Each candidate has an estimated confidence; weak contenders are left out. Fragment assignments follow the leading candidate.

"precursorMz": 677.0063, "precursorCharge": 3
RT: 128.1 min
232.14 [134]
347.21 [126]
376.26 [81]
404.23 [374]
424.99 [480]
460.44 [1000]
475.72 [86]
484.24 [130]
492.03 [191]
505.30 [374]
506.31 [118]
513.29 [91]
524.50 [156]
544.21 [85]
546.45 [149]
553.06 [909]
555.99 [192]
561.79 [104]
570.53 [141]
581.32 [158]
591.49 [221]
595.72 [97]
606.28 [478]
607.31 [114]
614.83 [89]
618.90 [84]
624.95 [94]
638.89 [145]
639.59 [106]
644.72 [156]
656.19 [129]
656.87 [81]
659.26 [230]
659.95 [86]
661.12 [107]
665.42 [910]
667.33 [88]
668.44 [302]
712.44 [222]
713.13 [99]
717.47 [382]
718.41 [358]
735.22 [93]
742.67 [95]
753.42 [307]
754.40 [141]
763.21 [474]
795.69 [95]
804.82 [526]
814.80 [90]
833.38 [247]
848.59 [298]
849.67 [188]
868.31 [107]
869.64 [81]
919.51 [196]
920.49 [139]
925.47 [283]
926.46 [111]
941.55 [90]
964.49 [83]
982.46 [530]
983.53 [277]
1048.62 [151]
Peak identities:
- y2 +GR, 232.14
- y3 +D, 347.21
- y4 +G, 404.23
- y5 +T, 505.30
- y6 +T, 606.28
- y7 +F, 753.42
- y8 +D, 868.31
- y9 +G, 925.47
- y10 +G, 982.46
- y10++, 492.03
- y11++ +Q, 555.99
- y12++ +A, 591.49
- y13++ +M, 656.87
- b4, 570.53
- b5 +F, 717.47
- b6 +M, 848.59
- b7 +A, 919.51
- b7++, 460.44
- b9++ +QG, 553.06
- b10++ +G, 581.32
- b11++ +D, 638.89
- b12++ +F, 712.44
- b13++ +T, 763.21
- y5 M+1, 506.31
- y6 M+1, 607.31
- y7 M+1, 754.40
- b6 M+1, 849.67
- b7 M+1, 920.49
- y9 M+1, 926.46
- y10 M+1, 983.53
Candidate: (+229.16)-VIAGFMAQGGDFTTGDGR (99%)
Modifications: a TMT 6/10/11-plex tag on the N-terminus
Error: +1.6 ppm
Share of listed intensity explained: 59%
From protein: peptidylprolyl isomerase (PAPYR_6944, A0ABQ8UJG5)
Protein positions: 63-80

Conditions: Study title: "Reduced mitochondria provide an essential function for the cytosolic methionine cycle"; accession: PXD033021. In terms of species, the sample is from Paratrimastix pyriformis. Sample details: material: cells; tmt channels: differential centrifugation subcellular fractions (LOPIT). Cleavage enzyme: trypsin. The mass spectrometer used was Orbitrap Fusion, with CID as the fragmentation method. Expect fragment mass errors of up to 0.5 m/z.